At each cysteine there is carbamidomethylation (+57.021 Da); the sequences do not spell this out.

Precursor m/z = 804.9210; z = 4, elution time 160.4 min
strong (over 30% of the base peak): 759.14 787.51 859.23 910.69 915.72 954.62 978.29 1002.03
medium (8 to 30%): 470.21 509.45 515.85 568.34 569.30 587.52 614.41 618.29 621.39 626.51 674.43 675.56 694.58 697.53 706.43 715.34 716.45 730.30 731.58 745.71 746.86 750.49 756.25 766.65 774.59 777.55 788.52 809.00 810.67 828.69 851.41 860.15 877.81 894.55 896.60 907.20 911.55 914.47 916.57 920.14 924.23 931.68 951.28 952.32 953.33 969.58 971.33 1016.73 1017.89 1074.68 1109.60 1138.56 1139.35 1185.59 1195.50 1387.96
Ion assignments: y9 at 971.33; y14 2+ at 759.14; y16 2+ at 859.23; y17 2+ at 915.72; y18 2+ at 951.28; y19 2+ at 1016.73; y21 2+ at 1138.56; y22 2+ at 1195.50; y26 3+ at 910.69; y28 3+ at 978.29; b6 at 587.52; b8 at 715.34; b12 at 1185.59; b5-H2O at 470.21; b6-H2O at 569.30
Interpretation: TIAAMVGALIEDMAITVPVVLHLDHGSSAER, 0.90
Modifications: none
Molecular formula: C140H234N38O44S2
Monoisotopic mass: 3215.6683 Da
Explained intensity: 43%
Bond coverage: 12 of 30
Source protein: 6-phospho-5-dehydro-2-deoxy-D-gluconate aldolase (iolJ, P42420)
Residues: 62-92
Protein's organism: Bacillus subtilis

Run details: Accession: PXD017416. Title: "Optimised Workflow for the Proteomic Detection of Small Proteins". Sampled organism(s): Bacillus subtilis subsp. subtilis str. 168. Sample details: strain: 168 trp+; material: cells; extract: trypsin digest; method: LTQ Orbitrap Elite, CID. The digest was prepared with trypsin. For these spectra the fragmentation method was CID. Expect fragment mass errors of up to 0.5 m/z.